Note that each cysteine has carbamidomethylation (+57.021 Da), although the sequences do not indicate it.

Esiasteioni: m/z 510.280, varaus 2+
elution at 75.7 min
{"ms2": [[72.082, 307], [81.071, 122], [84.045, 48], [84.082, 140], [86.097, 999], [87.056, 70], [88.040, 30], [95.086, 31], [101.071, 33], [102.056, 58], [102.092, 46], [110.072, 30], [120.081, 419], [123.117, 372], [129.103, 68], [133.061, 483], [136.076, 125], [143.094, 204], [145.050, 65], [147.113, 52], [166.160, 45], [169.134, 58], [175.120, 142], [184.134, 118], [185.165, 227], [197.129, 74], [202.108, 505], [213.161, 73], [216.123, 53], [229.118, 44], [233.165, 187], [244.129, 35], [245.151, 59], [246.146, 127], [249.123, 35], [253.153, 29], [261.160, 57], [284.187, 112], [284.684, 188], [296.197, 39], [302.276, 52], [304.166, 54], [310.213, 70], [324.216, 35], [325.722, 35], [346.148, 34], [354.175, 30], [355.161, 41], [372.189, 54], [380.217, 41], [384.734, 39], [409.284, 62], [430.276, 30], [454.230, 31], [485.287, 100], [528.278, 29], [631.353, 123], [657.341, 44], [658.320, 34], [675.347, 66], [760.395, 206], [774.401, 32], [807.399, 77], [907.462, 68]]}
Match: QSGVVGFVIN (very high)
PTMs: none
Chemical formula: C46H74N12O14
Calculated monoisotopic mass: 1018.5447 Da
Intensity explained: 40%
Cleavages seen: 5 of 9
Protein match: Phosphate transporter (Esi_0410_0019, D7G0K9)
Position in protein: 288-297
Observed mass: 1018.545 Da
Residues the ladder does not order: Q1-V4, V5-G6
Labelled peaks:
mz,ion
72.082,imm(V)
84.045,imm(Q-NH3)
86.097,imm(L/I)
87.056,imm(N)
101.071,a1
120.081,imm(F)
133.061,y1
229.118,y2-NH3
244.129,int(SGV)
246.146,y2
304.166,int(VGF)
354.175,b4-H2O
355.161,b4-NH3
372.189,b4
454.230,b5-NH3
528.278,b6
657.341,b7-H2O
658.320,b7-NH3
675.347,b7

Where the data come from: Species sampled: Ectocarpus siliculosus. Experimental condition: strain: Ec32; material: histones from isolated nuclei; extract: acid-extracted histones, SDS-PAGE gel band, protease digest. Enzymatic digestion was performed using trypsin. Spectra were recorded on Q Exactive HF-X using HCD fragmentation.